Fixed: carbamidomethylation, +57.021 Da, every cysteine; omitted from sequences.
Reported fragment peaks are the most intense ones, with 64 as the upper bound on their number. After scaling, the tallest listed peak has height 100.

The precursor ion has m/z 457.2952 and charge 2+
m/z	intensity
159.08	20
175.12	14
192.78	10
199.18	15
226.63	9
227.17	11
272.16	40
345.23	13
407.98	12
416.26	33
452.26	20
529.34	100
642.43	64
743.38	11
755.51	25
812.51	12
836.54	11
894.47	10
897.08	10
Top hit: SALLLAGLR (prob. 0.98)
Calculated mass: 912.5757 Da
Error: +0.2 ppm
Backbone bonds with an ion: 6 of 8
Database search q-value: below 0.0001
Protein match: 3-phosphoshikimate 1-carboxyvinyltransferase (aroA, O67494)
Position in protein: 169-177
Organism: Aquifex aeolicus
Measured neutral mass: 912.576 Da
Order not fixed by the main ion series: S1-A2, G7-L8
Ion assignments: 159.08: b2, 175.12: y1, 199.18: int. LL-CO, 227.17: int. LL, 272.16: b3, 345.23: y3, 416.26: y4, 529.34: y5, 642.43: y6, 755.51: y7

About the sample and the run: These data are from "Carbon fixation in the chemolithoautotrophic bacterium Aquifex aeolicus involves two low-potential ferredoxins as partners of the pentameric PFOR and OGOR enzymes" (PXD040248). In terms of species, the sample is from Aquifex aeolicus. Sample conditions: strain: VF5; material: cells; medium: SME mineral medium with H2/CO2 and thiosulfate; time: late exponential phase; extract: soluble fraction. Proteolysis was carried out with trypsin. Instrument = Q Exactive; fragmentation = HCD.